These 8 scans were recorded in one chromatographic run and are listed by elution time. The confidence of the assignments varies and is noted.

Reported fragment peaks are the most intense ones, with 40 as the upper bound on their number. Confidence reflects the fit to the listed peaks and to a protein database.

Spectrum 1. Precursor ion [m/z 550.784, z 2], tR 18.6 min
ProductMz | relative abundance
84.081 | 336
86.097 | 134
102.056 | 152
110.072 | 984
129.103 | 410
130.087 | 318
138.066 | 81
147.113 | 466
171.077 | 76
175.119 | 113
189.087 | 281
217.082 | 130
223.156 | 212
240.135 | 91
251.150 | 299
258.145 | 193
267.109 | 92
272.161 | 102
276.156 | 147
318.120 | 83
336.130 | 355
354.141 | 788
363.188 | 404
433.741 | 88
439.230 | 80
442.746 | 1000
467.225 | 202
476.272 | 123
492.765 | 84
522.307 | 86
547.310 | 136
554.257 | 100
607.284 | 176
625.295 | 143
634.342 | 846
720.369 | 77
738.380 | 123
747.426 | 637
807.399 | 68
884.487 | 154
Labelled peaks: 442.75 = y8^2 | 110.07 = imm(H) | 634.34 = y6 | 354.14 = b3 | 747.43 = y7 | 147.11 = y1 | 129.10 = y1-H2O | 363.19 = y3 | 336.13 = b3-H2O | 84.08 = imm(K-NH3) | 130.09 = y1-NH3 | 251.15 = internal-HL | 189.09 = a2 | 223.16 = internal-HL-CO | 467.23 = b4 | 258.15 = y2-H2O | 607.28 = b6-H2O | 884.49 = y8 | 102.06 = imm(E) | 276.16 = y2 | 625.30 = b6 | 547.31 = y5 | 86.10 = imm(L/I) | 217.08 = b2 | 738.38 = b7 | 476.27 = y4 | 272.16 = internal-LSA | 554.26 = b5 | 267.11 = internal-EH | 433.74 = y8-H2O^2 | 439.23 = a4 | 720.37 = b7-H2O | 807.40 = b8-H2O
Ranking:
1. SEHLSALSEK (confidence 0.99)
Theoretical neutral mass: 1099.5510 Da

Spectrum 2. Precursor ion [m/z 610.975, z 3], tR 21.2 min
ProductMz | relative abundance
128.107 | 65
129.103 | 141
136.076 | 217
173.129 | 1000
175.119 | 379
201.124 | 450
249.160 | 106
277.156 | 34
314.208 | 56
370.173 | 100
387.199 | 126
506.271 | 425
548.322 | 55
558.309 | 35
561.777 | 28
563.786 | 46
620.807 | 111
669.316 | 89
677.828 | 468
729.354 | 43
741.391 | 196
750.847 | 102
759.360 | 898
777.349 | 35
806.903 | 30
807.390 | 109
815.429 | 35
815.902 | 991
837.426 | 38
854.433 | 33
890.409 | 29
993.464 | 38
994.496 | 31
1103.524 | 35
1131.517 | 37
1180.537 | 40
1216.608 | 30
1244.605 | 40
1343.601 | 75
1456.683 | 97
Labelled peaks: 173.13 = a2 | 815.90 = y14^2 | 759.36 = y13^2 | 677.83 = y12^2 | 201.12 = b2 | 506.27 = y9^2 | 175.12 = y1 | 136.08 = imm(Y) | 741.39 = y7 | 387.20 = y3 | 620.81 = y11^2 | 807.39 = y14-NH3^2 | 249.16 = internal-IY-CO | 750.85 = y13-NH3^2 | 370.17 = y3-NH3 | 669.32 = y12-NH3^2 | 314.21 = b3 | 563.79 = y10^2 | 277.16 = internal-IY | 806.90 = y14-H2O^2
Ranking:
1. TVIYNNN[Deamidated]NRPSGIPDR (confidence 0.98)
Theoretical neutral mass: 1829.9020 Da

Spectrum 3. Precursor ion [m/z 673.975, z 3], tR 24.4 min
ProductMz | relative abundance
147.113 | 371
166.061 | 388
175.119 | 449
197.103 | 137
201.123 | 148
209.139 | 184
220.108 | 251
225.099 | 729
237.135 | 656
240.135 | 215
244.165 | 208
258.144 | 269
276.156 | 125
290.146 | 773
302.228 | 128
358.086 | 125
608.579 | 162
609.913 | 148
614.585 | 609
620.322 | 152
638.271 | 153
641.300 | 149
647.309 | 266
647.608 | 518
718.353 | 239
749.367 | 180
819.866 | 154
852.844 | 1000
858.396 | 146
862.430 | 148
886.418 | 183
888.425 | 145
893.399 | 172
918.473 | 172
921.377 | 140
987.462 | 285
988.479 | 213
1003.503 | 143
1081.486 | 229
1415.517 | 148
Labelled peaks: 225.10 = b2 | 147.11 = y1 | 987.46 = y9 | 258.14 = y2-H2O | 886.42 = y8 | 749.37 = y7 | 620.32 = y6 | 197.10 = a2 | 276.16 = y2
Ranking:
1. SHSSFS[Formyl]C[Carbamidomethyl]LVTHEGSTVEK (confidence 0.10)
2. SHS[Formyl]SFSC[Carbamidomethyl]LVTHEGSTVEK (confidence 0.10)
3. SHSS[Formyl]FSC[Carbamidomethyl]LVTHEGSTVEK (confidence 0.10)

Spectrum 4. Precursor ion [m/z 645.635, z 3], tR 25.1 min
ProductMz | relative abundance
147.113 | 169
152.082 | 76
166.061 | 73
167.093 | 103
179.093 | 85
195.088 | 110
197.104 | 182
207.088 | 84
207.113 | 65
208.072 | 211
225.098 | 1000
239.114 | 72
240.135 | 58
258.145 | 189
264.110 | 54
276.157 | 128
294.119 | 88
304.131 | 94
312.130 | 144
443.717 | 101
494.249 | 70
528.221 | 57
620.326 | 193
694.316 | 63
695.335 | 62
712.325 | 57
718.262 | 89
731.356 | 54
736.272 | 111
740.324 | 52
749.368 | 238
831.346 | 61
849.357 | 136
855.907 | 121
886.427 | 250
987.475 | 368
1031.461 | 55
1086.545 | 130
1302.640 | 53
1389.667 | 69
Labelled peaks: 225.10 = b2 | 987.48 = y9 | 886.43 = y8 | 749.37 = y7 | 620.33 = y6 | 258.15 = y2-H2O | 197.10 = a2 | 147.11 = y1 | 312.13 = b3 | 849.36 = b8 | 1086.55 = y10 | 276.16 = y2 | 855.91 = y16^2 | 736.27 = b7 | 443.72 = y8^2 | 304.13 = internal-SCL | 718.26 = b7-H2O | 294.12 = b3-H2O | 207.09 = b2-H2O | 239.11 = internal-TH | 1389.67 = y13 | 695.34 = y13^2 | 831.35 = b8-H2O | 528.22 = b5-H2O | 1031.46 = b10-H2O | 731.36 = y7-H2O | 1302.64 = y12
Ranking:
1. SHSSFSCLVTHEGSTVEK (confidence 0.99)
Theoretical neutral mass: 1933.8840 Da

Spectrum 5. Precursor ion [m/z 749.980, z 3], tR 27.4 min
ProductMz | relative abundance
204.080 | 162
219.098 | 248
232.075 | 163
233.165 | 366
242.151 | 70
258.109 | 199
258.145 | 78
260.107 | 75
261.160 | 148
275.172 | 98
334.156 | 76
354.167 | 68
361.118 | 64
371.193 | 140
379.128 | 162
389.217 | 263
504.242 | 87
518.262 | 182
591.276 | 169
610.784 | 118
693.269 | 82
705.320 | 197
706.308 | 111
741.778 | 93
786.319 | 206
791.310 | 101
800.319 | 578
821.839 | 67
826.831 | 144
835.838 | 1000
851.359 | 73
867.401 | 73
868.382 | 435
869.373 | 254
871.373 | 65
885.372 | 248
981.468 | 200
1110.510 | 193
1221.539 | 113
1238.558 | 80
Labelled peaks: 835.84 = b14^2 | 800.32 = b13^2 | 219.10 = y2 | 885.37 = b15^2 | 379.13 = y3 | 826.83 = b14-H2O^2 | 791.31 = b13-H2O^2 | 741.78 = b12-H2O^2 | 693.27 = b11^2 | 334.16 = b2 | 361.12 = y3-H2O
Ranking:
1. FWGQHDC[Carbamidomethyl]SHTEDVAVVC[Carbamidomethyl]AE isolated at M+1 (confidence 0.90)
Theoretical neutral mass: 2245.9157 Da

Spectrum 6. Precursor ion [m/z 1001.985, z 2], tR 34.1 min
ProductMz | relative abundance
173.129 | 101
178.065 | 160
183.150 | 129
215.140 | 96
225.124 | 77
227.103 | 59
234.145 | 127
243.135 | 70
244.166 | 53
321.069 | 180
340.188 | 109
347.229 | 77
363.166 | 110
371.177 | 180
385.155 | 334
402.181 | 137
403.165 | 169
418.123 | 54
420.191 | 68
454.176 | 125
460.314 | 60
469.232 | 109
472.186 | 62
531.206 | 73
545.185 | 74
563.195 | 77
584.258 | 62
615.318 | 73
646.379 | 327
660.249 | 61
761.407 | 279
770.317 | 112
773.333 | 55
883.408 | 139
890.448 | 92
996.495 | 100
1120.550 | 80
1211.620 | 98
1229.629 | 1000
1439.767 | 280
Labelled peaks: 1229.63 = y11 | 385.16 = b3-H2O | 646.38 = y6 | 1439.77 = y13 | 761.41 = y7 | 321.07 = internal-C[Carbamidomethyl]C[Carbamidomethyl] | 371.18 = internal-C[Carbamidomethyl]PI | 403.17 = b3 | 234.15 = y2 | 469.23 = internal-PELE | 340.19 = internal-IPE | 1211.62 = y11-H2O | 215.14 = a2 | 890.45 = y8 | 347.23 = y3 | 225.12 = b2-H2O | 563.20 = b4 | 545.19 = b4-H2O | 531.21 = internal-LC[Carbamidomethyl]C[Carbamidomethyl]P | 615.32 = y11^2 | 243.14 = b2 | 584.26 = internal-PELEN[Deamidated] | 660.25 = b5 | 460.31 = y4 | 227.10 = internal-PE | 773.33 = b6 | 418.12 = internal-C[Carbamidomethyl]C[Carbamidomethyl]P
Ranking:
1. ELC[Carbamidomethyl]C[Carbamidomethyl]PIPELEN[Deamidated]GEIISK isolated at M+1 (confidence 0.90)
Theoretical neutral mass: 2000.9435 Da

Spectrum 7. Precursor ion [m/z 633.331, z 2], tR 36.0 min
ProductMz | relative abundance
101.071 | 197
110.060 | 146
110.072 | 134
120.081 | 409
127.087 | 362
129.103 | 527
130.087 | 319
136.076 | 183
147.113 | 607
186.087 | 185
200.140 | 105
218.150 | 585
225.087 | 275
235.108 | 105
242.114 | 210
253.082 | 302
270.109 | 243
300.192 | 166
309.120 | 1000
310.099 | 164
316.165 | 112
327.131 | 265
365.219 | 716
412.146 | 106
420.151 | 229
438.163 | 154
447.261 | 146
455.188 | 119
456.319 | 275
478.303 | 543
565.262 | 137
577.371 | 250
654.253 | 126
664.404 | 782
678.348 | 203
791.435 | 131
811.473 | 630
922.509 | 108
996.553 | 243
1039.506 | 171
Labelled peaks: 309.12 = b3-H2O | 664.40 = y6 | 365.22 = y3 | 811.47 = y7 | 147.11 = y1 | 218.15 = y2 | 478.30 = y4 | 129.10 = y1-H2O | 120.08 = imm(F) | 127.09 = a1 | 130.09 = y1-NH3 | 253.08 = b2-NH3 | 327.13 = b3 | 577.37 = y5 | 270.11 = b2 | 996.55 = y9 | 242.11 = a2 | 101.07 = imm(Q) | 186.09 = internal-GQ | 300.19 = internal-SVL | 438.16 = b4-NH3 | 447.26 = internal-FSVL | 455.19 = b4 | 922.51 = y8-NH3 | 200.14 = y2-H2O | 235.11 = internal-FS
Ranking:
1. [Delta:H(2)C(2)]-QDGQFSVLFAK (confidence 0.70)

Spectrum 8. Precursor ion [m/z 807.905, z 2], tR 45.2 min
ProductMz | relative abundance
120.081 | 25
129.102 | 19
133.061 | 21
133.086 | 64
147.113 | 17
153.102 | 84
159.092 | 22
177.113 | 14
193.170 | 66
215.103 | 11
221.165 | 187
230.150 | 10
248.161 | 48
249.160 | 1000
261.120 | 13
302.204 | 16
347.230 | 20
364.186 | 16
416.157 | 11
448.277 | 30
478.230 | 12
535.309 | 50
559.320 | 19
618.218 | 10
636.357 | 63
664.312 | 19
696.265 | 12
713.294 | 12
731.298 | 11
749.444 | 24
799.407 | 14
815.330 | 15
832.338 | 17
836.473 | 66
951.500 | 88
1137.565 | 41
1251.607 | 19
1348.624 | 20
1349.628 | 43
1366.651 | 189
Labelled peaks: none made
Ranking: none found

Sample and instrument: Taxon: Ursus arctos arctos. Conditions of this sample: material: blood plasma (EDTA); extract: 50K MWCO filter permeate. Digestion enzyme: trypsin. MS2 spectra: HCD, acquired on Q Exactive HF.